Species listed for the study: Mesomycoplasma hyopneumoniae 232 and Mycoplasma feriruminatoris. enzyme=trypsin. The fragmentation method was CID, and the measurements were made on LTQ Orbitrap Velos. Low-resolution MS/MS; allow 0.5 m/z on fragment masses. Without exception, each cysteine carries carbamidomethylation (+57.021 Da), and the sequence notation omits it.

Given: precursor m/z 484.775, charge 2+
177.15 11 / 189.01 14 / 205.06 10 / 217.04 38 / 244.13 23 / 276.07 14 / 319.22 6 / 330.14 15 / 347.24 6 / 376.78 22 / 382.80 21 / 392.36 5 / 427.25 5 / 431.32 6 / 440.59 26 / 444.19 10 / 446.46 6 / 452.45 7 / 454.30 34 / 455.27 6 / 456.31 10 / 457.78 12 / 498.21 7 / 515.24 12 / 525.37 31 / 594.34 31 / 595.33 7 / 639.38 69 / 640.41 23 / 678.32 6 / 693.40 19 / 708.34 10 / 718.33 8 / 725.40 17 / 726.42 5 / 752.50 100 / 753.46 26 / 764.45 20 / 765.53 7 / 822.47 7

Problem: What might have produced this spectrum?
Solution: SELNAPLPK (99%)

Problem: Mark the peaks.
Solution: 189.01 is a2 | 217.04 is b2 | 244.13 is y2 | 330.14 is b3 | 376.78 is y7++ | 427.25 is b4-NH3 | 444.19 is b4 | 454.30 is y4 | 455.27 is y4 isotope | 498.21 is b5-NH3 | 515.24 is b5 | 525.37 is y5 | 594.34 is b6-H2O | 639.38 is y6 | 640.41 is y6 isotope | 708.34 is b7-NH3 | 725.40 is b7 | 726.42 is b7 isotope | 752.50 is y7 | 753.46 is y7 isotope | 822.47 is b8

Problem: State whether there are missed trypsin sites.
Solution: The peptide contains none.